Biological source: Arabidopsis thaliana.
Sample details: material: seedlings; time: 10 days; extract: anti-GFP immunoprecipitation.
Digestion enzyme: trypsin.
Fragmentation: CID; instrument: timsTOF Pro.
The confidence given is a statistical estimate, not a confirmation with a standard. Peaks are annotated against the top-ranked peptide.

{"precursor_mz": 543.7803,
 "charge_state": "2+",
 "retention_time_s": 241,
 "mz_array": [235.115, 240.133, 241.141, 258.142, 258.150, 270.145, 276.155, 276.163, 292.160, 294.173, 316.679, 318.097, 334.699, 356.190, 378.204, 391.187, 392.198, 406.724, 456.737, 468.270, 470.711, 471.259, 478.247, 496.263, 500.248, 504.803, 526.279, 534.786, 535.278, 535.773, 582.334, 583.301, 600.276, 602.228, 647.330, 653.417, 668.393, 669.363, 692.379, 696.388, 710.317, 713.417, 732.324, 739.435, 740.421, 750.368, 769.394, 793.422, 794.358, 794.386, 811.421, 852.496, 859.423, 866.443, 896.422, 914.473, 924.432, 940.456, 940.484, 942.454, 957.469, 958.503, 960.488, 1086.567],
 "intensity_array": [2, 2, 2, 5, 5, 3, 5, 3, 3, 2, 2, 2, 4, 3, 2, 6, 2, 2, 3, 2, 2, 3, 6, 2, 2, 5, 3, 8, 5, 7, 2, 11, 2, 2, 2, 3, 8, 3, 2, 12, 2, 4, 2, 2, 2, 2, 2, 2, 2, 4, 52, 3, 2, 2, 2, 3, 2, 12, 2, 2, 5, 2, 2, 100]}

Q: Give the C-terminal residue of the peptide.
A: Lysine (K)

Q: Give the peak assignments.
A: 276.16 y2 +EK, 391.19 y3 +D, 294.17 b2 +RH, 496.26 b4 +TT, 583.30 b5 +S, 696.39 b6 +I, 811.42 b7 +D, 940.46 b8 +E, 258.14 y2-18, 456.74 y8-18(2+), 276.16 b2-18, 794.39 b7-17, 468.27 a4, 668.39 a6, 534.79 parent-18(2+), 535.28 parent-17(2+), 1086.57 parent

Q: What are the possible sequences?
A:
1) RHTTSIDEK: 98%